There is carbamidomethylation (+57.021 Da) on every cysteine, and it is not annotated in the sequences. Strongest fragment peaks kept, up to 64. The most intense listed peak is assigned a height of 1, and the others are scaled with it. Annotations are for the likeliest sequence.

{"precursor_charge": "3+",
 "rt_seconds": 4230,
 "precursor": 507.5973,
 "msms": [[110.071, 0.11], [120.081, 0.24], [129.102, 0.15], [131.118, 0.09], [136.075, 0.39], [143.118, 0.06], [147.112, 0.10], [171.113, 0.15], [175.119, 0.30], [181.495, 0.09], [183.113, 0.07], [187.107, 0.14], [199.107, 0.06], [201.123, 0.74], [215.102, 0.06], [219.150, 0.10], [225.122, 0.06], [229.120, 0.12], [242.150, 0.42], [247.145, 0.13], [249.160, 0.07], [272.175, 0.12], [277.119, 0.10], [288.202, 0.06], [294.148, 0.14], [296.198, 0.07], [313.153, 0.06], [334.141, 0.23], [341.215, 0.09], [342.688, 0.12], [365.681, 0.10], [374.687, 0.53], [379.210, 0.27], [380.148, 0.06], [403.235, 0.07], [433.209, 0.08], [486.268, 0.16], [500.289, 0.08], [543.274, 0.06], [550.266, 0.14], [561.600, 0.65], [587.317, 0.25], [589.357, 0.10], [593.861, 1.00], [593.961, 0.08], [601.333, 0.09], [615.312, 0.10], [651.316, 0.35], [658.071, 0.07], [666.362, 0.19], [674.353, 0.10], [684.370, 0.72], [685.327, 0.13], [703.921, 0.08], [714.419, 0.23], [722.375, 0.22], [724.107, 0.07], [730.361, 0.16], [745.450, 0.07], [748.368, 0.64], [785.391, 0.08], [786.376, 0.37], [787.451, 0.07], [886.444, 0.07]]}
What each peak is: 120.081: imm. F | 175.119: y1 | 225.122: b2-NH3 | 242.150: b2 | 334.141: internal FEG | 341.215: b3 | 342.688: y6-CH4SO++ | 365.681: y6-H2O++ | 374.687: y6++ | 403.235: y3 | 433.209: internal VFEG | 486.268: y4-CH4SO | 550.266: y4 | 587.317: y5-CH4SO | 651.316: y5 | 674.353: b6 | 684.370: y6-CH4SO | 730.361: y6-H2O | 748.368: y6 | 886.444: y8-H2O
Assignment: LQVFEGVPTM[Oxidation]VER
Chance of being right: 99%
Modifications: oxidation on M10
Monoisotopic mass: 1519.7705 Da
Error: -0.3 ppm
Explained intensity: 40%
Cleavages seen: 8 of 12
Organism: Toxoplasma gondii

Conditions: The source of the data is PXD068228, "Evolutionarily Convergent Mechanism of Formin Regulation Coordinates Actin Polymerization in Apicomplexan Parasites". The sample comes from Toxoplasma gondii ME49. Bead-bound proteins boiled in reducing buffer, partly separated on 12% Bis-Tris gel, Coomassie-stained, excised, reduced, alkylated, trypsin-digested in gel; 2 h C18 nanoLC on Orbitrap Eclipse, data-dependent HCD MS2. Experimental condition: strain: ME49; extract: in-gel tryptic digest. The proteins were cleaved with trypsin. The instrument was Orbitrap Eclipse.